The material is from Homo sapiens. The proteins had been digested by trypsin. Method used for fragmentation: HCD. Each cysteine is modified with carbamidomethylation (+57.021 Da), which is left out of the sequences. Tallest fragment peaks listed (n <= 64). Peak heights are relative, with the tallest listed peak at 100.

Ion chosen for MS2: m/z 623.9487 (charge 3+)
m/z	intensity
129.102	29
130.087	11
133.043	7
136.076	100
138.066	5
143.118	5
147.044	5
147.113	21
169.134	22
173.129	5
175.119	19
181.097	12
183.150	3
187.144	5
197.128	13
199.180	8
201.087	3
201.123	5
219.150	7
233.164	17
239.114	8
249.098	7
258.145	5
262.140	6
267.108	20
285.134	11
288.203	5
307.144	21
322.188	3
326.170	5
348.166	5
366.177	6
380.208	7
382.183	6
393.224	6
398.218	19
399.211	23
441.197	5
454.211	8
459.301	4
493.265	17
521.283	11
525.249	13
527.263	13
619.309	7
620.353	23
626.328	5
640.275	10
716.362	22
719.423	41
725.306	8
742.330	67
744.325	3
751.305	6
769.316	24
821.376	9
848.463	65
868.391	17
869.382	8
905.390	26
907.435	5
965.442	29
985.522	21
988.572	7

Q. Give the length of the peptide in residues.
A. It contains 15 residues.

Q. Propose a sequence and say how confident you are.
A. {"QRNPMDYPVEDAFCK": "99%"}

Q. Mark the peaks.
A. 136.076 (imm(Y)), 742.330 (b_6), 965.442 (y_8), 129.102 (y_1-H2O), 905.390 (b_7), 769.316 (y_6), 399.211 (b_3), 169.134 (internal-PV-CO), 147.113 (y_1), 307.144 (y_2), 868.391 (y_7), 197.128 (internal-PV), 525.249 (y_4), 130.087 (y_1-NH3), 640.275 (y_5), 725.306 (b_6-NH3), 454.211 (y_3), 133.043 (imm(C(cam))), 751.305 (y_6-H2O), 382.183 (b_3-NH3), 441.197 (internal-PVED), 326.170 (internal-PVE)

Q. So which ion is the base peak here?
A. m/z 136.076 is labelled imm(Y), which refers to the immonium ion of tyrosine.

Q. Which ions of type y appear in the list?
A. y1, y2, y3, y4, y5, y6, y7 and y8.

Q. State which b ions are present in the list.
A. b3, b6 and b7.